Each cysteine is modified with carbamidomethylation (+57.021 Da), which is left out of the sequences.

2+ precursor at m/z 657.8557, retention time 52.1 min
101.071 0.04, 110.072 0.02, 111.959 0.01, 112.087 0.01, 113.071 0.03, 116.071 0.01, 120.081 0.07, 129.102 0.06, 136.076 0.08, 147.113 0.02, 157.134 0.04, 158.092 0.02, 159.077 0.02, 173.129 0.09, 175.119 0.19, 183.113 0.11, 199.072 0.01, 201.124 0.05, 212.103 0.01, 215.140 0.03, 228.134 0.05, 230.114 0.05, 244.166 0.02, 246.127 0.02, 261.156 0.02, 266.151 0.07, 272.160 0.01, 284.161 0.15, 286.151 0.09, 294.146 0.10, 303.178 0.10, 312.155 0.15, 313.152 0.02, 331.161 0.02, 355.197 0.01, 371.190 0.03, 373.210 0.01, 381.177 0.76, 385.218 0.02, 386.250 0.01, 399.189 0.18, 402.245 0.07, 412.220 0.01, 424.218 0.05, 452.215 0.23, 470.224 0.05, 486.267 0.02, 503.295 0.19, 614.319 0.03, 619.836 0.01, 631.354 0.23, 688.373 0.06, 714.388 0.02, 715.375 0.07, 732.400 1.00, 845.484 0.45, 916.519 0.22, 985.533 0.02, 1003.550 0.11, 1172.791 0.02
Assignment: [Gln->pyro-Glu]-QSISAITQTVQR [0.99]
Chemical formula: C55H95N17O20
Intensity explained: 89%
Bond coverage: 10 of 11
Residues whose order the peaks leave open: Q1-S2
Assignments: 175.12 = y1 | 303.18 = y2 | 402.25 = y3 | 503.30 = y4 | 631.35 = y5 | 732.40 = y6 | 845.48 = y7 | 916.52 = y8 | 1003.55 = y9 | 199.07 = b2 | 312.16 = b3 | 399.19 = b4 | 470.22 = b5 | 158.09 = y1-NH3 | 286.15 = y2-NH3 | 385.22 = y3-NH3 | 486.27 = y4-NH3 | 614.32 = y5-NH3 | 714.39 = y6-H2O | 715.38 = y6-NH3 | 985.53 = y9-H2O | 294.15 = b3-H2O | 381.18 = b4-H2O | 452.22 = b5-H2O | 284.16 = a3 | 371.19 = a4 | 159.08 = SA internal | 173.13 = SI-CO internal | 183.11 = SI-H2O internal | 201.12 = SI internal | 212.10 = TQ-H2O internal | 215.14 = IT internal | 228.13 = VQ internal | 230.11 = TQ internal | 272.16 = ISA internal | 313.15 = TQT-H2O internal | 331.16 = TQT internal | 373.21 = SAIT internal | 101.07 = immonium Q | 112.09 = immonium R-NH3

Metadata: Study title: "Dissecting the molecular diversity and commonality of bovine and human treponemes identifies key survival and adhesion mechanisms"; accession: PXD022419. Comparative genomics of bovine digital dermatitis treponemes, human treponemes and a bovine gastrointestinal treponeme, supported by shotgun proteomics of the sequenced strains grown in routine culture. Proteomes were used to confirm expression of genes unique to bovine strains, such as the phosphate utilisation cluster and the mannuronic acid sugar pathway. Sample conditions: organism: Treponema pedis; material: cell pellet. Digestion of the proteins employed trypsin. MS/MS acquired on Q Exactive.